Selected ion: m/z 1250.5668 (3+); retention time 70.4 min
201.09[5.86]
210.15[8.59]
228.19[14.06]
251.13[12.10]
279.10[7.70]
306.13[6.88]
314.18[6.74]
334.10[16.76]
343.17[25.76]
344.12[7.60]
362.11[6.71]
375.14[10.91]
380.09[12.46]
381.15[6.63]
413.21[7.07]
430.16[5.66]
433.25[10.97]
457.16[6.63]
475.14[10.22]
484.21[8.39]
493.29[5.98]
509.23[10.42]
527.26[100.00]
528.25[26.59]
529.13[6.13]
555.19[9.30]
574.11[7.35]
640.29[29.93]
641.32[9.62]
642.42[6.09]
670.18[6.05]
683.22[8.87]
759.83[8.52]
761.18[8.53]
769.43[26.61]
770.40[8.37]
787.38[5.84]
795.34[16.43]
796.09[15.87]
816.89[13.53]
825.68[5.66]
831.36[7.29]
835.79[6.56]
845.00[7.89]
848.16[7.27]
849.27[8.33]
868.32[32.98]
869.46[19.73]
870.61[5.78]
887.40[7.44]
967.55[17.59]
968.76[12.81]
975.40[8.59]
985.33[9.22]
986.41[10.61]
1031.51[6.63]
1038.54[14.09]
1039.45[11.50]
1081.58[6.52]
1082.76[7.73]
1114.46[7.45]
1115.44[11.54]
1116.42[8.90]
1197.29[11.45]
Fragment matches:
* 375.14 = y(3) +AER
* 761.18 = y(6) +SWI
* 985.33 = y(8) +HS
* 1114.46 = y(9) +E
* 759.83 = y(13)^2
* 975.40 = y(17)^2
* 1031.51 = y(18)^2 +L
* 279.10 = b(2) +MF
* 380.09 = b(3) +T
* 527.26 = b(4) +M(ox)
* 831.36 = y(7)-NH3
* 362.11 = b(3)-H2O
* 509.23 = b(4)-H2O
* 251.13 = a(2)
* 528.25 = b(4)+i
Peptide call: MFTM(ox)DDLNQMDTQTLTDTLGSIFEHSSWIAER (fair); else MFTMDDLNQM(ox)DTQTLTDTLGSIFEHSSWIAER (speculative)
These differ only in where the modification sits.
Precursor neutral mass: 3748.679 Da

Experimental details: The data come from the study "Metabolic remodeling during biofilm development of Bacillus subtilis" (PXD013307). This one is from Bacillus subtilis subsp. subtilis NCIB 3610 = ATCC 6051 = DSM 10. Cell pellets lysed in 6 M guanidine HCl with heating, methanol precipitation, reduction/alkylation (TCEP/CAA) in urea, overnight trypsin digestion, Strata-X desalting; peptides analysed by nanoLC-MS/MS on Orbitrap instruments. Conditions of this sample: strain: NCIB 3610; material: pellicle biofilm cells; time: 32 h. Digestion was done with trypsin. Dissociation method: HCD. Fragment m/z values are accurate only to about 0.5.